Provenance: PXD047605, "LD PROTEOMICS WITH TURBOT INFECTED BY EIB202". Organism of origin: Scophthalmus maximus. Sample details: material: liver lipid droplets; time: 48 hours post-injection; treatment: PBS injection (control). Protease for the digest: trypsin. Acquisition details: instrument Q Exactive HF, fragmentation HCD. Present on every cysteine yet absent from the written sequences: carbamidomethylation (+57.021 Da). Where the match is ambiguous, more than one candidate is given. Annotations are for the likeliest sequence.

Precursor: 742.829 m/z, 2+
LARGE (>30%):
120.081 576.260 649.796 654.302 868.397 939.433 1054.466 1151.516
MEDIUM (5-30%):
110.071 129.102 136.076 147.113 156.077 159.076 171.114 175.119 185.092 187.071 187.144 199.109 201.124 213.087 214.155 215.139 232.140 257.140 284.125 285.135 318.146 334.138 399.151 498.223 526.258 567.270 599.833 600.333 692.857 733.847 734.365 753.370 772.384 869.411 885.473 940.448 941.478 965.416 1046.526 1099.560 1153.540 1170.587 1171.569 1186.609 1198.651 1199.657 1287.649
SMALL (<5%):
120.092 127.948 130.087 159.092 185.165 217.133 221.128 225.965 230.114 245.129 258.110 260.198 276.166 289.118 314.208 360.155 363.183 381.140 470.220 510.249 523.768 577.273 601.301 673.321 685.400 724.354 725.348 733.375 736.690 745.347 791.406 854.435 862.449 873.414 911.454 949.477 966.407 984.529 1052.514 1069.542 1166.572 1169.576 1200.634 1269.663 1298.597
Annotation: [(175.119, "y1 +R"), (232.140, "y2 +G"), (363.183, "y3 +M"), (510.249, "y4 +F"), (567.270, "y5 +G"), (654.302, "y6 +S"), (753.370, "y7 +V"), (868.397, "y8 +D"), (939.433, "y9 +A"), (470.220, "y9(2+)"), (1054.466, "y10 +D"), (1151.516, "y11 +P"), (576.260, "y11(2+)"), (649.796, "y12(2+) +F"), (187.071, "b2 +GE"), (334.138, "b3 +F"), (159.076, "a2"), (185.092, "PD-CO internal"), (213.087, "PD internal"), (217.133, "FP-CO internal"), (245.129, "FP internal"), (284.125, "PDA internal"), (360.155, "FPD internal"), (399.151, "PDAD internal"), (120.081, "immonium F")]
Best candidate: GEFPDADVSGFMGR, 99%
Mods: none
Elemental formula: C64H93N17O22S
Calculated monoisotopic mass: 1483.6402 Da
Cleavages seen: 12 of 13
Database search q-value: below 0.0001
Observed mass: 1483.643 Da
Residues whose order the peaks leave open: G1-E2